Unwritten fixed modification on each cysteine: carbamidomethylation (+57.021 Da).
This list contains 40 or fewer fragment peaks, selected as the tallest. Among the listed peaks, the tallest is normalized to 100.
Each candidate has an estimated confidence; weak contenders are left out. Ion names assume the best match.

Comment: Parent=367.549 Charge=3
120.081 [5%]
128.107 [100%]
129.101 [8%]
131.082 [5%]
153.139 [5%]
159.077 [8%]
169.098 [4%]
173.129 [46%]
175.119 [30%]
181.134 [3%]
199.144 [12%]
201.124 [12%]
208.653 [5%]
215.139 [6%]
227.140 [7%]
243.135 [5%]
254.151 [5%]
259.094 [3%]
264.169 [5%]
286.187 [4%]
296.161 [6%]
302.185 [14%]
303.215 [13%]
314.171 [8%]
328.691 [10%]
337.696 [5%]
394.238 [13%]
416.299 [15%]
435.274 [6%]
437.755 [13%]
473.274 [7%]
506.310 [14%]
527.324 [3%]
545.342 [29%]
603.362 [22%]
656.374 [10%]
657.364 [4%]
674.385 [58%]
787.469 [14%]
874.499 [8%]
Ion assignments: 175.119 (y1 +R); 303.215 (y2 +K); 416.299 (y3 +L); 208.653 (y3 2+); 545.342 (y4 +E); 674.385 (y5 +E); 337.696 (y5 2+); 787.469 (y6 +L); 394.238 (y6 2+); 874.499 (y7 +S); 437.755 (y7 2+); 473.274 (y8 2+ +A); 227.140 (b2 +[Acetyl]-LA); 314.171 (b3 +S); 286.187 (y2-NH3); 264.169 (y4-H2O 2+); 656.374 (y5-H2O); 657.364 (y5-NH3); 328.691 (y5-H2O 2+); 296.161 (b3-H2O); 128.107 (a1); 199.144 (a2); 131.082 (int. AS-CO); 159.077 (int. AS); 173.129 (int. SL-CO); 201.124 (int. SL); 215.139 (int. LE-CO); 243.135 (int. LE); 259.094 (int. EE)
Best match: [Acetyl]-LASLEELKR [85%] or none of these [15%]
Modified residues: acetylation on the N-terminus
Molecular formula: C48H85N13O16
Theoretical neutral mass: 1099.6237 Da
Backbone bonds with an ion: 8 of 8
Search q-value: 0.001
Protein: Desmoplakin (DSP, P15924)
Residues: 1076-1084
Taxon: Homo sapiens
Measured neutral mass: 1099.625 Da
Order not shown by the fragments: none

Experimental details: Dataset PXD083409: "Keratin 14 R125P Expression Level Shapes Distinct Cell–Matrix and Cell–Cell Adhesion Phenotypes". Sample origin: Homo sapiens. Cells grown 72 h, crosslinked with DTBP, lysed in RIPA, cell bodies washed off, adhesion complexes scraped, acetone-precipitated, in-gel trypsin digested; nanoLC-MS/MS (UltiMate 3000, Q Exactive HF, 60 min gradient), Mascot/Scaffold spectral counting. Experimental condition: material: integrin adhesion complexes from keratinocytes; time: 72 h culture; extract: DTBP-crosslinked integrin adhesion complex isolation, in-gel trypsin digestion. For digestion, trypsin was used. Measurements were performed with Q Exactive HF as the instrument.